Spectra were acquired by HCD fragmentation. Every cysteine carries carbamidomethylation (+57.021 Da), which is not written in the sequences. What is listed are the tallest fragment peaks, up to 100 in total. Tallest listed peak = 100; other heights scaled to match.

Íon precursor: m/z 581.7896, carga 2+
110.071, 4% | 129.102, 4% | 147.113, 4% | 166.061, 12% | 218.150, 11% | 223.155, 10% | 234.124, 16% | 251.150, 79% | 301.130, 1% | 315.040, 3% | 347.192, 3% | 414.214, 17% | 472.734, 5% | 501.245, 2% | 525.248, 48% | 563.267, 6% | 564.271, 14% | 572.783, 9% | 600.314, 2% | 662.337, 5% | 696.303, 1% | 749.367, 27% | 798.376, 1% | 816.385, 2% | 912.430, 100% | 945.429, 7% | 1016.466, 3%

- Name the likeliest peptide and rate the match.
  LHYSVSEEAK (0.99)

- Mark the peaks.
  imm H at 110.071, y1-H2O at 129.102, y1 at 147.113, y2 at 218.150, a2 at 223.155, b2 at 251.150, int(HY) at 301.130, y3 at 347.192, b3 at 414.214, b4 at 501.245, y9++ at 525.248, y5 at 563.267, precursor-H2O++ at 572.783, b5 at 600.314, y6 at 662.337, y7 at 749.367, b7-H2O at 798.376, b7 at 816.385, y8 at 912.430, b8 at 945.429, b9 at 1016.466

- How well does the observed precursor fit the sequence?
  The mass error is -1.7 ppm, as the calculated m/z is 581.7906.

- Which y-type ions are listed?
  y1, y2, y3, y5, y6, y7, y8 and y9.

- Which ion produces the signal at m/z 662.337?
  The ion observed at m/z 662.337 is y6. It represents the last 6 residues (VSEEAK), charge 1+.